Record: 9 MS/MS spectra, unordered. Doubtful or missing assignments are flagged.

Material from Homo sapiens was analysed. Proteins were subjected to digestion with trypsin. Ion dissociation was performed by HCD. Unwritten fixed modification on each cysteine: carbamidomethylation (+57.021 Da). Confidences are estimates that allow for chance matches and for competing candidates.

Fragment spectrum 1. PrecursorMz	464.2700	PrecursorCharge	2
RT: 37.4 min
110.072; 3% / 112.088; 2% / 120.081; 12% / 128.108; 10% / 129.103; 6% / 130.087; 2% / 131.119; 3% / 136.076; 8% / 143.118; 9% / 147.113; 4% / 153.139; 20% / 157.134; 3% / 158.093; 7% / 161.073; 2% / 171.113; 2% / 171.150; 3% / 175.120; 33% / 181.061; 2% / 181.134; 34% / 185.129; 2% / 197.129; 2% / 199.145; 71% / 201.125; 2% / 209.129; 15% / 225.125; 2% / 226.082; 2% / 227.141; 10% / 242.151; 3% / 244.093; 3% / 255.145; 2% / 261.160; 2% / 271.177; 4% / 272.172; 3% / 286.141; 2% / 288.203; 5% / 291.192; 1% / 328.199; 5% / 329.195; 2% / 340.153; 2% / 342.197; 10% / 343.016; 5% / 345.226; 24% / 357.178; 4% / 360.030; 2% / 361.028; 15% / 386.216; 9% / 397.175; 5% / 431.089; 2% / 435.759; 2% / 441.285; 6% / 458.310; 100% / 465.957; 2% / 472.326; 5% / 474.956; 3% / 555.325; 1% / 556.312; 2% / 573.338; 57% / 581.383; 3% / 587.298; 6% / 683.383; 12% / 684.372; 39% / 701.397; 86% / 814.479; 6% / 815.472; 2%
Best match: [Acetyl]-ALQDLGLR
Match probability: 99%
Other candidates: nothing close
Molecular formula: C40H70N12O13
Theoretical neutral mass: 926.5185 Da
Share of listed intensity explained: 73%
Source protein: Putative hydrolase DDAH2 (DDAH2, O95865)
Precursor neutral mass: 926.525 Da
Order not fixed by the main ion series: none
Peak annotations: 175.120 y1, 288.203 y2, 345.226 y3, 458.310 y4, 573.338 y5, 701.397 y6, 814.479 y7, 227.141 b2, 158.093 y1-NH3, 271.177 y2-NH3, 328.199 y3-NH3, 441.285 y4-NH3, 555.325 y5-H2O, 556.312 y5-NH3, 683.383 y6-H2O, 684.372 y6-NH3, 342.197 y6-H2O(2+), 209.129 b2-H2O, 199.145 a2, 143.118 internal LG-CO, 171.113 internal LG, 242.151 internal LQ, 244.093 internal QD, 286.141 internal DLG, 357.178 internal LQD, 112.088 imm(R-NH3)

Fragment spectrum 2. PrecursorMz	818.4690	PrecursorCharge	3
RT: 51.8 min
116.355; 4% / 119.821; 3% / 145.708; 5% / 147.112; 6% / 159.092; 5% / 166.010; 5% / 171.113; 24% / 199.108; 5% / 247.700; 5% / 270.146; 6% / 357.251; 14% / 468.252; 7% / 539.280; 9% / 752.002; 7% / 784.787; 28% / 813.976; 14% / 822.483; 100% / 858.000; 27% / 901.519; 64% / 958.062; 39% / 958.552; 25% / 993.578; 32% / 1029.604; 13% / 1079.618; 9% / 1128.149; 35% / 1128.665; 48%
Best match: TPPTAALSAPPPLISTLGGRPVSPR
Match probability: 90%
Other candidates: nothing close
Molecular formula: C110H185N31O32
Theoretical neutral mass: 2452.3802 Da
Share of listed intensity explained: 74%
Source protein: Autism susceptibility gene 2 protein (AUTS2, Q8WXX7)
Precursor neutral mass: 2452.385 Da
Order not fixed by the main ion series: T4-A5, P10-R25
Peak annotations: 822.483 y16(2+), 858.000 y17(2+), 901.519 y18(2+), 958.062 y19(2+), 993.578 y20(2+), 1079.618 y22(2+), 1128.149 y23(2+), 784.787 y24(3+), 199.108 b2, 468.252 b5, 539.280 b6, 813.976 y16-NH3(2+), 171.113 a2, 270.146 internal PTA

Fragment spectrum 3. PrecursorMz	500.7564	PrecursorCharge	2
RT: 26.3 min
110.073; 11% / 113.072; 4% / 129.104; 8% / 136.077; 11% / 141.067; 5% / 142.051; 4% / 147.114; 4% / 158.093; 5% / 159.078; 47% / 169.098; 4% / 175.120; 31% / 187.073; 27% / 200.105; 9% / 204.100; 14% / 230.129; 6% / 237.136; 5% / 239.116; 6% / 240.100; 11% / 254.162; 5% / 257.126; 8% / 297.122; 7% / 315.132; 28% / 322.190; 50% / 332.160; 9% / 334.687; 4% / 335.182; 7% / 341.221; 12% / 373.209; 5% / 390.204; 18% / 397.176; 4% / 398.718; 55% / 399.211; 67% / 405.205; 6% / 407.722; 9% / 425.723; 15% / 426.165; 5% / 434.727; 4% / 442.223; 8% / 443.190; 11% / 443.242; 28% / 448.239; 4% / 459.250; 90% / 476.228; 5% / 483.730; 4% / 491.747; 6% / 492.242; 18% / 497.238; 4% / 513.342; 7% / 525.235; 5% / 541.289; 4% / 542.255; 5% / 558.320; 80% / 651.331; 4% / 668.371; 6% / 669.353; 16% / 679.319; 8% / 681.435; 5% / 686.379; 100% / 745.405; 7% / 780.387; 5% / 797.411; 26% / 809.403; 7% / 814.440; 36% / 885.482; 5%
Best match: N[Deamidated]AQQVHFR
Match probability: 99%
Other candidates: nothing close
Molecular formula: C43H65N15O13
Theoretical neutral mass: 999.4886 Da
Share of listed intensity explained: 74%
Source protein: Transcription factor E4F1 (E4F1, Q66K89)
Precursor neutral mass: 999.498 Da
Order not fixed by the main ion series: none
Peak annotations: 175.120 y1, 322.190 y2, 459.250 y3, 558.320 y4, 686.379 y5, 814.440 y6, 407.722 y6(2+), 885.482 y7, 443.242 y7(2+), 187.073 b2, 315.132 b3, 443.190 b4, 679.319 b6, 158.093 y1-NH3, 442.223 y3-NH3, 541.289 y4-NH3, 669.353 y5-NH3, 335.182 y5-NH3(2+), 797.411 y6-NH3, 399.211 y6-NH3(2+), 434.727 y7-NH3(2+), 297.122 b3-H2O, 426.165 b4-NH3, 525.235 b5-NH3, 159.078 a2, 651.331 a6, 491.747 precursor-H2O(2+), 492.242 precursor-NH3(2+), 200.105 internal AQ, 237.136 internal VH, 257.126 internal QQ, 110.073 imm(H)

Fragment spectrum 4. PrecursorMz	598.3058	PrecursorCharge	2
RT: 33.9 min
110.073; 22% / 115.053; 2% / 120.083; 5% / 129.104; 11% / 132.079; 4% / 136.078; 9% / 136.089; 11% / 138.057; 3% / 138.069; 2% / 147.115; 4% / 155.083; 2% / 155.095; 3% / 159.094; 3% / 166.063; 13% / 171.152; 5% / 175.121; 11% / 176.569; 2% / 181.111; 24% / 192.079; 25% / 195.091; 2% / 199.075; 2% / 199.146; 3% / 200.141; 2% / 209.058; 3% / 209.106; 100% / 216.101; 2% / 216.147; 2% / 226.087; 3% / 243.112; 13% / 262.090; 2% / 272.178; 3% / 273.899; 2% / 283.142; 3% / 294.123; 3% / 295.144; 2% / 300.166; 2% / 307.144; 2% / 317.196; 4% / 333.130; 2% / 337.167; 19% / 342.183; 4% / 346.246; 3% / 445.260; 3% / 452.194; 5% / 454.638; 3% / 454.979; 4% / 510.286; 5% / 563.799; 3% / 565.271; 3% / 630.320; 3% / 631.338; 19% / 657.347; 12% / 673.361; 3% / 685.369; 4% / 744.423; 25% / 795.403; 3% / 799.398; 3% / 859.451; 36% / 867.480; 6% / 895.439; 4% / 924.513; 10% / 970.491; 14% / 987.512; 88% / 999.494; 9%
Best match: AHQN[Deamidated]LWQAAR
Match probability: 99%
Other candidates: nothing close
Molecular formula: C52H78N18O15
Theoretical neutral mass: 1194.5894 Da
Share of listed intensity explained: 63%
Source protein: Interleukin-17 receptor C (IL17RC, Q8NAC3)
Precursor neutral mass: 1194.597 Da
Order not fixed by the main ion series: A1-H2
Peak annotations: 175.121 y1, 317.196 y3, 445.260 y4, 631.338 y5, 744.423 y6, 859.451 y7, 987.512 y8, 209.106 b2, 337.167 b3, 452.194 b4, 565.271 b5, 283.142 b5(2+), 300.166 y3-NH3, 970.491 y8-NH3, 181.111 a2, 110.073 imm(H), 159.094 imm(W)

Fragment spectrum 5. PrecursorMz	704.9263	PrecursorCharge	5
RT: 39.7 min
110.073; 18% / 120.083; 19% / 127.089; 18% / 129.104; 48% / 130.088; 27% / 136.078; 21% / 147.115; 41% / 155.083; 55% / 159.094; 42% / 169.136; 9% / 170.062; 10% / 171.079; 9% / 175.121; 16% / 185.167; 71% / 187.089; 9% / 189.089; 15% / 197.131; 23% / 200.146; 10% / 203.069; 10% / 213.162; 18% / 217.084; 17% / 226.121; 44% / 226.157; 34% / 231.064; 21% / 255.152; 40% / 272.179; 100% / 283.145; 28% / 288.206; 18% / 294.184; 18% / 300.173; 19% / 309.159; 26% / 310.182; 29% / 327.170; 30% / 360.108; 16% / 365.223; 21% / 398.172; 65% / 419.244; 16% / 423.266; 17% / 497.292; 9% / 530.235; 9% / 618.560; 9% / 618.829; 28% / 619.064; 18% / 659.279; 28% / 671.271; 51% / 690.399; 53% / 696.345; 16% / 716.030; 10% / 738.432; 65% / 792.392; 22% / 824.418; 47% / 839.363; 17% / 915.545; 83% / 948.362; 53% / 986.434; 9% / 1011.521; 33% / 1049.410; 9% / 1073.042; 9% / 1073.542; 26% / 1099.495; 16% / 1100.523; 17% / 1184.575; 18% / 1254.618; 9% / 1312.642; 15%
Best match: WIDDESSDTPGATPEHSHEDN[Deamidated]GNLPKPVEAFK
Match probability: 75%
Other candidates: WIDDESSDTPGATPEHSHEDNGN[Deamidated]LPKPVEAFK (15%)
The doubt is over which residue is modified.
Source protein: Archaemetzincin-2 (AMZ2, Q86W34)
Precursor neutral mass: 3519.595 Da
Peak annotations (best match): 147.115 y1, 294.184 y2, 365.223 y3, 690.399 y6, 915.545 y8, 1073.542 y19(2+), 716.030 y19(3+), 792.392 y22(3+), 300.173 b2, 530.235 b4, 659.279 b5, 948.362 b8, 1049.410 b9, 129.104 y1-H2O, 130.088 y1-NH3, 272.179 a2, 226.121 internal PGA, 327.170 internal TPGA, 360.108 internal DDE, 110.073 imm(H), 120.083 imm(F), 159.094 imm(W)

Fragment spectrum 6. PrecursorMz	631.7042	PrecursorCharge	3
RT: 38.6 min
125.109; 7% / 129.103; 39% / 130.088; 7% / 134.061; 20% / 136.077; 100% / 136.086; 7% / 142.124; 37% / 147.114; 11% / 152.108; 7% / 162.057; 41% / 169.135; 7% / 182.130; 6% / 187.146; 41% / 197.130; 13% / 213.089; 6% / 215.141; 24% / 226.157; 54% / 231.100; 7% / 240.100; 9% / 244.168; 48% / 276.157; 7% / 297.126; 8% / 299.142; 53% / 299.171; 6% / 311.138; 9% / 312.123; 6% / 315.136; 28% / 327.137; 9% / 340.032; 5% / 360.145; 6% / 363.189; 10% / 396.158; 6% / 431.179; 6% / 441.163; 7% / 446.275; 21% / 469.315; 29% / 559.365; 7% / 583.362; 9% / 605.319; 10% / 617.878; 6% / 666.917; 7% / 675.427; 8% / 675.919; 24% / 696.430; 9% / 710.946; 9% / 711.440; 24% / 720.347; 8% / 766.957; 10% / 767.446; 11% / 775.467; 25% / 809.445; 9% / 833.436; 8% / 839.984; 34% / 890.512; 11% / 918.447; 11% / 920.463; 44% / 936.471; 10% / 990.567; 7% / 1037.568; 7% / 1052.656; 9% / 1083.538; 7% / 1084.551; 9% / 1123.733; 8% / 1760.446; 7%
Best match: LTEQAVQAIN[Deamidated]KLNPKPK
Match probability: 90%
Other candidates: LTEQAVQ[Deamidated]AINKLNPKPK (5%)
The doubt is over which residue is modified.
Molecular formula: C84H145N23O26
Theoretical neutral mass: 1892.0731 Da
Share of listed intensity explained: 39%
Source protein: Serine/threonine-protein phosphatase CPPED1 (CPPED1, Q9BRF8)
Precursor neutral mass: 1892.091 Da
Order not fixed by the main ion series: V6-A8, I9-L12, P14-K15
Peak annotations (best match): 147.114 y1, 244.168 y2, 469.315 y4, 583.362 y5, 1052.656 y9, 675.919 y12(2+), 711.440 y13(2+), 775.467 y14(2+), 839.984 y15(2+), 890.512 y16(2+), 215.141 b2, 129.103 y1-H2O, 130.088 y1-NH3, 226.157 y2-H2O, 766.957 y14-NH3(2+), 197.130 b2-H2O, 187.146 a2

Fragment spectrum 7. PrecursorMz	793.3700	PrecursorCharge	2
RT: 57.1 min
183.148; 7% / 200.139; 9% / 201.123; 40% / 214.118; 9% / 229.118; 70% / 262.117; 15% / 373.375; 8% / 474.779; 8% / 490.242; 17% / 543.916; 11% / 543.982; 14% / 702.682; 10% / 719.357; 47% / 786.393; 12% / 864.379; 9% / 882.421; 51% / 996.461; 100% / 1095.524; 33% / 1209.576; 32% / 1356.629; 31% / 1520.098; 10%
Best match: VEFNVNYTQDLDK at M+1
Match probability: 85%
Other candidates: nothing close
Molecular formula: C70H105N17O25
Theoretical neutral mass: 1583.7468 Da
Share of listed intensity explained: 73%
Source protein: NIF3-like protein 1 (NIF3L1, Q9GZT8)
Precursor neutral mass: 1584.725 Da (M+1 peak)
Order not fixed by the main ion series: V1-E2, N4-V5, T8-K13
Peak annotations: 719.357 y6, 882.421 y7, 996.461 y8, 1209.576 y10, 1356.629 y11, 229.118 b2, 201.123 a2, 214.118 internal NV, 262.117 internal FN

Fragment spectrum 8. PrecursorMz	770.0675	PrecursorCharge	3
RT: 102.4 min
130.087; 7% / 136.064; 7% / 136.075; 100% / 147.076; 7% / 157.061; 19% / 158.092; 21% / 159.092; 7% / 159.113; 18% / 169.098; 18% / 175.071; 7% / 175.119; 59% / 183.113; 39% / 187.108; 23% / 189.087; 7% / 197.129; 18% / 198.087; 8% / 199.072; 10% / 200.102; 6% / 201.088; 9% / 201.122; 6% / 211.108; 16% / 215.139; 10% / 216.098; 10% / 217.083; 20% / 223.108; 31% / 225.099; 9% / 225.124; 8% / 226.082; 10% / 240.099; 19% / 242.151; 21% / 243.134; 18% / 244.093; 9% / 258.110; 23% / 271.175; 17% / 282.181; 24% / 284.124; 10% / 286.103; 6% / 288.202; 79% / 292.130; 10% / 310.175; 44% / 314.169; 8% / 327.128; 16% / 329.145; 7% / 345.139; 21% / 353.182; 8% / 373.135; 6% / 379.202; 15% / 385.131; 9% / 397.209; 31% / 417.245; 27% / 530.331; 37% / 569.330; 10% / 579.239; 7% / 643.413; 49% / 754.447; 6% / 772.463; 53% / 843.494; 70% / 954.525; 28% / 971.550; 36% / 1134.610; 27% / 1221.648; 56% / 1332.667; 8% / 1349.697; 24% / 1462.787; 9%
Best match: QVVSSSEQLQSYQAEIIELR at M+1
Match probability: 90%
Other candidates: nothing close
Molecular formula: C99H163N27O36
Theoretical neutral mass: 2306.1754 Da
Share of listed intensity explained: 82%
Precursor neutral mass: 2307.181 Da (M+1 peak)
Order not fixed by the main ion series: Q1-Q8
Peak annotations: 175.119 y1, 288.202 y2, 417.245 y3, 530.331 y4, 643.413 y5, 772.463 y6, 843.494 y7, 971.550 y8, 1134.610 y9, 1221.648 y10, 1349.697 y11, 1462.787 y12, 158.092 y1-NH3, 271.175 y2-NH3, 754.447 y6-H2O, 954.525 y8-NH3, 1332.667 y11-NH3, 211.108 b2-NH3, 310.175 b3-NH3, 397.209 b4-NH3, 147.076 internal SS-CO, 157.061 internal SS-H2O, 159.113 internal VS-CO, 169.098 internal VS-H2O, 175.071 internal SS, 187.108 internal VS, 189.087 internal SE-CO, 198.087 internal QS-H2O, 199.072 internal SE-H2O, 200.102 internal QA, 201.088 internal AE, 215.139 internal EI-CO, 216.098 internal QS, 217.083 internal SE, 225.124 internal EI-H2O, 240.099 internal EQ-H2O, 242.151 internal QL, 243.134 internal EI, 258.110 internal EQ, 292.130 internal YQ, 314.169 internal AEI, 327.128 internal SEQ-H2O, 329.145 internal QAE, 345.139 internal SEQ, 136.075 imm(Y)

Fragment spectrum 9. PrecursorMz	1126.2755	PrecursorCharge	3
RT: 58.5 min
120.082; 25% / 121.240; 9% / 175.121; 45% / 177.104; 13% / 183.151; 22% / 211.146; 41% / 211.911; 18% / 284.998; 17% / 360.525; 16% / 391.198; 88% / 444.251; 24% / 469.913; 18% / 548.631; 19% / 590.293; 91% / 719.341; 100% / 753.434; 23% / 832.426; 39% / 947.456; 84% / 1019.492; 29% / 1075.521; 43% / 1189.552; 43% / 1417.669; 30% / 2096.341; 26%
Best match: GFTPLILAATAGHVGVVEILLDNGADIEAQSER
Match probability: 90%
Other candidates: nothing close
Molecular formula: C149H242N40O49
Theoretical neutral mass: 3375.7674 Da
Share of listed intensity explained: 80%
Precursor neutral mass: 3375.805 Da
Order not fixed by the main ion series: G1-V16, V17-L20, L21-D22, G24-A25, A29-Q30, S31-E32
Peak annotations: 175.121 y1, 391.198 y3, 590.293 y5, 719.341 y6, 832.426 y7, 947.456 y8, 1075.521 y10, 1189.552 y11, 1417.669 y13, 753.434 b16(2+), 177.104 a2, 183.151 internal PL-CO, 211.146 internal PL, 120.082 imm(F)